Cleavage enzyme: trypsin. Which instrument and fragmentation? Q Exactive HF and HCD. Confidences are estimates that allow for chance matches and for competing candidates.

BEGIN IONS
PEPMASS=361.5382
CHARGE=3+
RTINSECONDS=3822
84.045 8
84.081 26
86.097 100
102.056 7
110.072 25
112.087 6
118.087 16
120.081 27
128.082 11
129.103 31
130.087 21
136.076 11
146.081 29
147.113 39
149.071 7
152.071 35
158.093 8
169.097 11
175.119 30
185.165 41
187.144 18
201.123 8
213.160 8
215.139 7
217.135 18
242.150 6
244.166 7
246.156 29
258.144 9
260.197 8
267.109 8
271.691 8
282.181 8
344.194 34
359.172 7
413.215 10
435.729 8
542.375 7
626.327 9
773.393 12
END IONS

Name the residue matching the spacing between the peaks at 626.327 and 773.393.
The gap is 147.066, which matches phenylalanine (F), residue mass 147.068.

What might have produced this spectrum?
1) VLPFNVHEK [near certain]

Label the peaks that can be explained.
84.045 = imm. E-H2O | 84.081 = imm. K-NH3 | 86.097 = imm. L/I | 102.056 = imm. E | 110.072 = imm. H | 120.081 = imm. F | 129.103 = y(1)-H2O | 130.087 = y(1)-NH3 | 147.113 = y(1) | 185.165 = a(2) | 213.160 = b(2) | 258.144 = y(2)-H2O | 267.109 = int(HE) | 359.172 = int(PFN) | 413.215 = y(3) | 435.729 = y(7)^2 | 626.327 = y(5) | 773.393 = y(6)

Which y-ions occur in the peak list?
y1, y3, y5, y6 and y7.

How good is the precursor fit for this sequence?
The error is +0.7 ppm, given a calculated m/z of 361.5380.

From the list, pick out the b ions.
b2.

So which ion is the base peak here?
You are looking at imm. L/I at m/z 86.097, which corresponds to the immonium ion of leucine or isoleucine.